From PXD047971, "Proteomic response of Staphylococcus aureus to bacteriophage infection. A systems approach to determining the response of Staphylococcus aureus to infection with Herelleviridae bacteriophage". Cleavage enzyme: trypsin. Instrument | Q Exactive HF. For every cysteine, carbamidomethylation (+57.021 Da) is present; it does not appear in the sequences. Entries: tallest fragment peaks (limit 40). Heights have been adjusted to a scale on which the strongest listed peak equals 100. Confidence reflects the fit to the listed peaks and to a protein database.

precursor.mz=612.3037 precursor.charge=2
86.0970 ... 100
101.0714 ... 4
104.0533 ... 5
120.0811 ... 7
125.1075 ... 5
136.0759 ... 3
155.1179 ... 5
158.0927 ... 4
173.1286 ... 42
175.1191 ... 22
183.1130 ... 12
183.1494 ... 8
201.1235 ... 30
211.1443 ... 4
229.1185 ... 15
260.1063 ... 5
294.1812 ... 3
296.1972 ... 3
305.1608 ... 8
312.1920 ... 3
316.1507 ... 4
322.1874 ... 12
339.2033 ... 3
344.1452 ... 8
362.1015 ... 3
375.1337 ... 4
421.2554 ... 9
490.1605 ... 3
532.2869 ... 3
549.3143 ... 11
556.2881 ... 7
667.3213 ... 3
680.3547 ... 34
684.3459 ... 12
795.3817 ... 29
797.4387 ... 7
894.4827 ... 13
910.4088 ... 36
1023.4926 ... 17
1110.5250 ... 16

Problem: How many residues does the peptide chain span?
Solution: A total of 10 residues.

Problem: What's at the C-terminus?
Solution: The residue is arginine (R).

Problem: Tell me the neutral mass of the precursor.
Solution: M = (m/z − 1.00728) × 2 = 1222.593 Da.

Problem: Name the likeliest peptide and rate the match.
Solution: LSLDDMQVFR
Confidence in the match: strong, 90%

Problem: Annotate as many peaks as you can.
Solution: 175.1191 [y1]; 322.1874 [y2]; 421.2554 [y3]; 549.3143 [y4]; 680.3547 [y5]; 795.3817 [y6]; 910.4088 [y7]; 1023.4926 [y8]; 1110.5250 [y9]; 201.1235 [b2]; 158.0927 [y1-NH3]; 305.1608 [y2-NH3]; 532.2869 [y4-NH3]; 183.1130 [b2-H2O]; 296.1972 [b3-H2O]; 173.1286 [a2]; 229.1185 [internal-LD]; 260.1063 [internal-MQ]; 316.1507 [internal-SLD]; 344.1452 [internal-LDD]; 362.1015 [internal-DDM]; 375.1337 [internal-DMQ]; 490.1605 [internal-DDMQ]; 86.0970 [imm L/I]; 101.0714 [imm Q]; 104.0533 [imm M]; 120.0811 [imm F]

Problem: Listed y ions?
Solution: y1, y2, y3, y4, y5, y6, y7, y8 and y9.

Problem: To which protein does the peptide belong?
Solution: Alpha/beta hydrolase (D7S40_08580, A0A641A7B0), residues 59 to 68 (shared; other genes: 7).